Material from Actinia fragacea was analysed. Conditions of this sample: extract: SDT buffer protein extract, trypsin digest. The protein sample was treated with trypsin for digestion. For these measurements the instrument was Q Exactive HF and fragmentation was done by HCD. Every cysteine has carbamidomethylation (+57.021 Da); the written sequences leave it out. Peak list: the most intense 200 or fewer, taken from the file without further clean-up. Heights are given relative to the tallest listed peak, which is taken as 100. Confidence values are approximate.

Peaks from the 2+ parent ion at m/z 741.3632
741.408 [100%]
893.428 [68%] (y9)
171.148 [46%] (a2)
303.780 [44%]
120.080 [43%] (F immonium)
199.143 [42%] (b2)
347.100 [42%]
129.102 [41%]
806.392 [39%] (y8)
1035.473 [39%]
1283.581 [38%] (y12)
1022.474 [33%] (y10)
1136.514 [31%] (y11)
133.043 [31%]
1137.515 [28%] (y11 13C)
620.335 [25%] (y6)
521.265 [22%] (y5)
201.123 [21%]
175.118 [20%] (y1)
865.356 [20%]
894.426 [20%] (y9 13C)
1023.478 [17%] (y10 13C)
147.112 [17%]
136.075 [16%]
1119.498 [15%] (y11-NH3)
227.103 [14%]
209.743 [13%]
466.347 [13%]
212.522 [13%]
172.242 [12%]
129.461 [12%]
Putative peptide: VVFNESGEVSSTAR, almost certain
Mods: none
Chemical formula: C62H100N18O24
Share of listed intensity explained: 52%
Bonds covered: 8 of 13
Observed mass: 1480.712 Da
Cleavage: one end was not made by the enzyme